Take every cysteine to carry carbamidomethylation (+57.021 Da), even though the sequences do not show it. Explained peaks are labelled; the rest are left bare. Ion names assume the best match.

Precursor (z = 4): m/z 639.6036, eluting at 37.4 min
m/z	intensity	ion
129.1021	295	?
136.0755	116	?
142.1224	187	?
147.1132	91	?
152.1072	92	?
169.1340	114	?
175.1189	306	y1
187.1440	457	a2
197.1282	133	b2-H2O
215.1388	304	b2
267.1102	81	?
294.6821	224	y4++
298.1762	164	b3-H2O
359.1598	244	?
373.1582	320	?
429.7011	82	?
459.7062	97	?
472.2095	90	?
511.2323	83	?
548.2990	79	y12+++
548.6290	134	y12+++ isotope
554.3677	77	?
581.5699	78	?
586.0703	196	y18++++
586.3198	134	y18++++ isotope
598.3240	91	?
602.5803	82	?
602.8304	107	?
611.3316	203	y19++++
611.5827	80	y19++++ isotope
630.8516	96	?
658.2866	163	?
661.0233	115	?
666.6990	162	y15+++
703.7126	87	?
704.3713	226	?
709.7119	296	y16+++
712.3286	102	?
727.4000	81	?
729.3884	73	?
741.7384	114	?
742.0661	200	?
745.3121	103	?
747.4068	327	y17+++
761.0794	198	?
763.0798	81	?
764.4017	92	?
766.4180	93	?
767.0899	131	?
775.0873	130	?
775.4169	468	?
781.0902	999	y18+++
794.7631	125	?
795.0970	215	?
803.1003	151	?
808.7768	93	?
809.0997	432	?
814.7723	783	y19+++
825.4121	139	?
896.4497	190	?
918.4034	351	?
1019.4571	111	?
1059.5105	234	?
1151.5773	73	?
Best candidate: LTTLELLEVRRQQEEEERKR
Match confidence: probable
Molecular formula: C107H187N35O37 | Monoisotopic mass: 2554.3827 Da | Precursor mass error: +1.0 ppm | Bond coverage: 8 of 19

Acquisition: The sample is from Homo sapiens. Experimental condition: clinical group: histologically normal; time: fetal; material: ovary; extract: basic reversed-phase peptide fractionation; method: basic reversed-phase fractionation, LTQ Orbitrap Elite; fraction: 23. Cleavage enzyme: trypsin. Acquired with HCD fragmentation.